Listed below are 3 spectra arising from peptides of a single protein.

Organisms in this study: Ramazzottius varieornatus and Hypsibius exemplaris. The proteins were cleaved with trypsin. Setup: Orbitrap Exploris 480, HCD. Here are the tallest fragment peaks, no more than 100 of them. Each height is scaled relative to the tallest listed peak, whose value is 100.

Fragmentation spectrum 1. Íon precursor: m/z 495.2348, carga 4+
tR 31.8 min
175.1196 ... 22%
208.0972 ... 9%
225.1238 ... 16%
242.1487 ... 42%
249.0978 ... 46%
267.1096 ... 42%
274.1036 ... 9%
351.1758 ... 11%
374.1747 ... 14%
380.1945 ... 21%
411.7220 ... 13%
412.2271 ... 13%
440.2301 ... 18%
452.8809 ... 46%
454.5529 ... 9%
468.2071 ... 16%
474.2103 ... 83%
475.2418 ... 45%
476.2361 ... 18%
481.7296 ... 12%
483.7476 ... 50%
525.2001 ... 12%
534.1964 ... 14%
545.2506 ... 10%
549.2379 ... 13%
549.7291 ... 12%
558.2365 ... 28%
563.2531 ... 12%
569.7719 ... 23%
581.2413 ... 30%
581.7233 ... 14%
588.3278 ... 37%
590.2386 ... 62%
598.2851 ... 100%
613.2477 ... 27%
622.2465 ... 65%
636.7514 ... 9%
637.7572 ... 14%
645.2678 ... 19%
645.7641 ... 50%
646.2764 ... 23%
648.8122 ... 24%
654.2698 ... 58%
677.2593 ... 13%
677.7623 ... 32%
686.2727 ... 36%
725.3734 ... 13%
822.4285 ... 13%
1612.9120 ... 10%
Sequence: EHLGGSTTGGDSGPHLHYR
Confidence in the match: confident, 99%
Competing matches: none in contention
Ion assignments: y1 175.12, b2-H2O 249.10, b2 267.11, b3 380.19, y6²⁺ 411.72, y6²⁺+i 412.23, y7²⁺ 440.23, y3 475.24, y8²⁺ 483.75, b6-H2O 563.25, y10²⁺ 569.77, y4 588.33, y11²⁺ 598.29, y12²⁺ 648.81, y5 725.37, y6 822.43

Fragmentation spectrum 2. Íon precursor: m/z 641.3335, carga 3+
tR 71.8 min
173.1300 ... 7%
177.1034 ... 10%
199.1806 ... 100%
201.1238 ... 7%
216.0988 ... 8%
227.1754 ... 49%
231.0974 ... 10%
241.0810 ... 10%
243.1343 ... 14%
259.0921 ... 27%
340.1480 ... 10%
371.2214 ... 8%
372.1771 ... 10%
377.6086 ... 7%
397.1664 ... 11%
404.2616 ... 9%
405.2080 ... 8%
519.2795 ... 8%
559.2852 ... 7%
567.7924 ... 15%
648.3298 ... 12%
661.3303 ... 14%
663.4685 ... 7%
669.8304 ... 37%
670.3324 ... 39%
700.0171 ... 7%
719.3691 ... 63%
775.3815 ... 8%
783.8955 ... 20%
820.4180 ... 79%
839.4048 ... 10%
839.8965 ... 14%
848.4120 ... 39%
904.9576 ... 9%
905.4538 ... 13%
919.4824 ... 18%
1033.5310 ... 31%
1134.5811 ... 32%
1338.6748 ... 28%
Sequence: LLEEVGFTNVTAEDRTK
Confidence in the match: confident, 99%
Competing matches: none in contention
Ion assignments: internal-VT-CO 173.13, a2 199.18, internal-VT 201.12, internal-TN 216.10, b2 227.18, internal-EE-CO 231.10, internal-EE-H2O 241.08, internal-LE 243.13, internal-EE 259.09, internal-LEE 372.18, y3 404.26, y10-NH3²⁺ 559.29, y10²⁺ 567.79, y5 648.33, y12-NH3²⁺ 661.33, y12²⁺ 669.83, y12²⁺+i 670.33, y6 719.37, y14-NH3²⁺ 775.38, y14²⁺ 783.90, y7 820.42, y15-H2O²⁺ 839.40, y15-NH3²⁺ 839.90, y15²⁺ 848.41, y16²⁺ 904.96, y16²⁺+i 905.45, y8 919.48, y9 1033.53, y10 1134.58, y12 1338.67

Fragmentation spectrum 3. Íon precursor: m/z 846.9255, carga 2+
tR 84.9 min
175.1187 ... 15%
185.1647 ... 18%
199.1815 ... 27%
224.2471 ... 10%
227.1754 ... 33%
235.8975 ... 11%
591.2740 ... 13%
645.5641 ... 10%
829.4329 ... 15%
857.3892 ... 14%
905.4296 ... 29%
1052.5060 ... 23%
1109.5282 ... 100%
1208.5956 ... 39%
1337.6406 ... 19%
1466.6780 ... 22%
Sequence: LLEEVGFTNVTAEDR
Confidence in the match: confident, 99%
Competing matches: none in contention
Ion assignments: y1 175.12, a2 199.18, b2 227.18, y5 591.27, y8 905.43, y9 1052.51, y10 1109.53, y11 1208.60, y12 1337.64, y13 1466.68

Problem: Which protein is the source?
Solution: phosphoethanolamine N-methyltransferase (RvY_15158-1, A0A1D1VV98, Ramazzottius varieornatus).

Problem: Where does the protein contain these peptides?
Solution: EHLGGSTTGGDSGPHLHYR (152-170), LLEEVGFTNVTAEDR (405-419), LLEEVGFTNVTAEDRTK (405-421).

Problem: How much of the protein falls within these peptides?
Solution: 36 of 479 residues covered (8%).